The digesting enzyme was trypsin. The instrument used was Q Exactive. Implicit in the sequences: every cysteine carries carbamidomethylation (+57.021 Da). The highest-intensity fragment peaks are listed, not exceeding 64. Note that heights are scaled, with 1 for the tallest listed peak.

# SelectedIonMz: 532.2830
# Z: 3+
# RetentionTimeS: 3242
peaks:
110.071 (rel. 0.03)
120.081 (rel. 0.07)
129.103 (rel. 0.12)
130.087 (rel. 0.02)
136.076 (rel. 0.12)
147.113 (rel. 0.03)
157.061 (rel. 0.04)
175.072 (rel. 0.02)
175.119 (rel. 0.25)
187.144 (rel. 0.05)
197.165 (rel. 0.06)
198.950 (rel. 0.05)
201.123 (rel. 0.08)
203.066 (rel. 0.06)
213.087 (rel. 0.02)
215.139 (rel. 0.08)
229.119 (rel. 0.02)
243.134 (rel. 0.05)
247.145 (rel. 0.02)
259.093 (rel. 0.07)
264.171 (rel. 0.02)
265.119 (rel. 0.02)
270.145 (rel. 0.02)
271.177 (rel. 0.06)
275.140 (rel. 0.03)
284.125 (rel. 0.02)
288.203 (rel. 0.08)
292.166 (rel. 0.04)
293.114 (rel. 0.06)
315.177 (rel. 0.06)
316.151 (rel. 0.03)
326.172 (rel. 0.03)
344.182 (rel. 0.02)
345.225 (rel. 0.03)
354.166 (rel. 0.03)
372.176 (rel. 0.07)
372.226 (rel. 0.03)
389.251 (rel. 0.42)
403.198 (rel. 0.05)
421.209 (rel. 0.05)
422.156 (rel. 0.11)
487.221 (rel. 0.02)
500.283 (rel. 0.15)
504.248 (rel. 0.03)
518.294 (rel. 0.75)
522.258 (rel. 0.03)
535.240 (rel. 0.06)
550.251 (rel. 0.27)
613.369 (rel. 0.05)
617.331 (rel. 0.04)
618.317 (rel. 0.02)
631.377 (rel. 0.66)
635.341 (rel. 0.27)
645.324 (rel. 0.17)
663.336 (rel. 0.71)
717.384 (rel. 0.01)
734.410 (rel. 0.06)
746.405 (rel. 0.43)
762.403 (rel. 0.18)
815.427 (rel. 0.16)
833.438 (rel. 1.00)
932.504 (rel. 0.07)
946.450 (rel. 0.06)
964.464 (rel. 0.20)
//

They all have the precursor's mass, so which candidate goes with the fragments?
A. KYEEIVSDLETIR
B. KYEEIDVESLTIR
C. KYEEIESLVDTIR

(A)
The counts of b and y ions that match are 14 for A, 8 for B and 8 for C.

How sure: almost certain
Assigned peaks: imm(Y) at 136.076 | internal-SD-CO at 175.072 | y1+ at 175.119 | internal-TI-CO at 187.144 | internal-DL-CO at 201.123 | internal-SD at 203.066 | internal-TI at 215.139 | internal-DL at 229.119 | internal-EI at 243.134 | internal-EE at 259.093 | a2+ at 264.171 | internal-YE-CO at 265.119 | y2-NH3+ at 271.177 | b2-NH3+ at 275.140 | y2+ at 288.203 | b2+ at 292.166 | internal-YE at 293.114 | internal-SDL at 316.151 | internal-LET-H2O at 326.172 | internal-LET at 344.182 | internal-EEI-H2O at 354.166 | internal-EEI at 372.176 | y3-NH3+ at 372.226 | y3+ at 389.251 | b3-H2O+ at 403.198 | b3+ at 421.209 | internal-YEE at 422.156 | y4-H2O+ at 500.283 | y4+ at 518.294 | a4+ at 522.258 | internal-YEEI at 535.240 | b4+ at 550.251 | y5-H2O+ at 613.369 | y5+ at 631.377 | a5+ at 635.341 | b5-H2O+ at 645.324 | b5+ at 663.336 | a6+ at 734.410 | y6+ at 746.405 | b6+ at 762.403 | y7-H2O+ at 815.427 | y7+ at 833.438 | y8+ at 932.504 | b8-H2O+ at 946.450 | b8+ at 964.464